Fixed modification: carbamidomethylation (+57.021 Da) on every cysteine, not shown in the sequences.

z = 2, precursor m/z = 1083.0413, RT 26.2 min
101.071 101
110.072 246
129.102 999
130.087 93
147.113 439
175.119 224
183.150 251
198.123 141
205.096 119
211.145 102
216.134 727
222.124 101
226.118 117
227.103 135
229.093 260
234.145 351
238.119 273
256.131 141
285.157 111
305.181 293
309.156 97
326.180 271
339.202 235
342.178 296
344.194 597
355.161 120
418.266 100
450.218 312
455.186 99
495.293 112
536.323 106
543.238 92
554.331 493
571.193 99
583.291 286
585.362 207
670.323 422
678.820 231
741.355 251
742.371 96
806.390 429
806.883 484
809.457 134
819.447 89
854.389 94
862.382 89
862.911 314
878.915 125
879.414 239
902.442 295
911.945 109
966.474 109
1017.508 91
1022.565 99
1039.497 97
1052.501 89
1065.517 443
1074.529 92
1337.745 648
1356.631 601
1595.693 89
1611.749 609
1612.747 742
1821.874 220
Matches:
1) SKQPLPSAPENNPEEELASK, 0.99
Chemical formula: C92H149N25O35; Calculated monoisotopic mass: 2164.0648 Da; Explained intensity: 63%; Bond coverage: 10 of 19; Protein's organism: Homo sapiens; Precursor neutral mass: 2164.068 Da
Labelled peaks: 129.102 y1-H2O, 1612.747 y15 13C, 216.134 b2, 1611.749 y15, 1356.631 y12, 344.194 b3, 554.331 b5, 147.113 y1, 806.390 y15^2, 234.145 y2, 862.911 y16^2, 902.442 y8, 305.181 y3, 238.119 internal PSA-H2O, 326.180 b3-H2O, 229.093 internal NN, 183.150 internal PL-CO, 339.202 internal QPL, 678.820 y12^2, 1821.874 y17, 256.131 internal PSA, 198.123 b2-H2O, 227.103 internal PE, 809.457 b8, 226.118 internal QP, 966.474 b18^2, 536.323 b5-H2O, 211.145 internal PL, 101.071 Q immonium, 418.266 y4, 455.186 internal PENN, 130.087 y1-NH3, 1074.529 parent-NH3^2

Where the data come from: Organism(s): Homo sapiens. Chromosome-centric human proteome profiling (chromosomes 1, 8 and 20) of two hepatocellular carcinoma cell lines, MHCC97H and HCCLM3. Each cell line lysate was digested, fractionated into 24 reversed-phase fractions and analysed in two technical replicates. Conditions of this sample: run type: fraction series; strain: MHCC97H; material: cells; health: hepatocellular carcinoma; method: Q Exactive, data-dependent LC-MS/MS. Ions fragmented via HCD.